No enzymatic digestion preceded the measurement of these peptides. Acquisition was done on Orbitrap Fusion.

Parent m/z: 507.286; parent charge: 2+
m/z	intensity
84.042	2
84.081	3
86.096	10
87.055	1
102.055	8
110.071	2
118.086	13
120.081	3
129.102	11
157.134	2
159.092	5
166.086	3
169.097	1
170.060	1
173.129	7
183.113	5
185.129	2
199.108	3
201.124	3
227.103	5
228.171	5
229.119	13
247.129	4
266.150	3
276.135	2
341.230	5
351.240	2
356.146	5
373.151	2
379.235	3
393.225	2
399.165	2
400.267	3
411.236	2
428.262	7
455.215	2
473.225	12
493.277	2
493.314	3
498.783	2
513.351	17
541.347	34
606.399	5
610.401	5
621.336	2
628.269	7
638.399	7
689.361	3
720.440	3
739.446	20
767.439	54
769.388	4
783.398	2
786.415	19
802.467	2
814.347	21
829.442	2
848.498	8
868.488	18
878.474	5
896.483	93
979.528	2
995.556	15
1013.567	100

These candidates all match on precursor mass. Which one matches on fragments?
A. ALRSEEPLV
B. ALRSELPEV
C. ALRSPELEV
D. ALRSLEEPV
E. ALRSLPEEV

E

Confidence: confident
Matched peaks: 86.10: imm L/I | 102.06: imm E | 118.09: y1 | 157.13: a2 | 173.13: int SL-CO | 183.11: int SL-H2O | 185.13: b2 | 199.11: int PE-CO | 201.12: int SL | 227.10: int PE | 229.12: y2-H2O | 247.13: y2 | 341.23: b3 | 356.15: int PEE | 400.27: a4 | 411.24: b4-NH3 | 428.26: b4 | 455.22: y4-H2O | 473.23: y4 | 513.35: a5 | 541.35: b5 | 610.40: a6 | 638.40: b6 | 739.45: a7 | 767.44: b7 | 829.44: y7 | 868.49: a8 | 878.47: b8-H2O | 896.48: b8 | 1013.57: p
Probably co-isolated: KVPPAINQF (2+), giving 166.09: y1 | 228.17: b2 | 493.31: b5 | 606.40: b6 | 689.36: y6 | 720.44: b7 | 786.42: y7 | 848.50: b8